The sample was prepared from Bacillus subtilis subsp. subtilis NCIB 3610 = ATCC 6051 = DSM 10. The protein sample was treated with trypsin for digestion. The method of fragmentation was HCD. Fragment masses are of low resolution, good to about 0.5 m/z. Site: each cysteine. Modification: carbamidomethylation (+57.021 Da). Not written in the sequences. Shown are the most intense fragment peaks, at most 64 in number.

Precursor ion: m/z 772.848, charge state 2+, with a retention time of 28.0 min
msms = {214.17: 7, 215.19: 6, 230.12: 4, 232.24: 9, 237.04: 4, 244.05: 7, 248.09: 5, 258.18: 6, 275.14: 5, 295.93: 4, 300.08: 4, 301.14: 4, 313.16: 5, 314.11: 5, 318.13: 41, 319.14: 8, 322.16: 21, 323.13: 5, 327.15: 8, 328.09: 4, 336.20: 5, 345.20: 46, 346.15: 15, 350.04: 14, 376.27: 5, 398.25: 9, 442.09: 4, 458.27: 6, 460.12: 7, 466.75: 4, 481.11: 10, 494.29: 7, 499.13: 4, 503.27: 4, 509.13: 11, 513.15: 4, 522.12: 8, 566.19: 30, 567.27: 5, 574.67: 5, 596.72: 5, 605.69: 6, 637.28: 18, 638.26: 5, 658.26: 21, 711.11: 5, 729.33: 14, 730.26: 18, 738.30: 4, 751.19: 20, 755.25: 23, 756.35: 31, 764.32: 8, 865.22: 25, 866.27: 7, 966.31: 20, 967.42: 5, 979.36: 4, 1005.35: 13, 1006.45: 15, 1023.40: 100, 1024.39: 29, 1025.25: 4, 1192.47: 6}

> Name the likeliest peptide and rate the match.
- ATYWGTNNAGYNGR (99%)

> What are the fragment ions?
232.24 -> y2, 318.13 -> b3-18, 336.20 -> b3, 376.27 -> y7^2+, 494.29 -> a4, 509.13 -> y4, 522.12 -> b4, 566.19 -> y5, 567.27 -> y5 isotope, 637.28 -> y6, 638.26 -> y6 isotope, 751.19 -> y7, 865.22 -> y8, 866.27 -> y8 isotope, 966.31 -> y9, 967.42 -> y9 isotope, 979.36 -> b9, 1005.35 -> y10-18, 1006.45 -> y10-17, 1023.40 -> y10, 1024.39 -> y10 isotope, 1192.47 -> y11-17

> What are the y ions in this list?
y2, y4, y5, y6, y7, y8, y9 and y10.

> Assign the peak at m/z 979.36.
You are looking at b9 at m/z 979.36, which corresponds to the first 9 residues (ATYWGTNNA), charge 1+.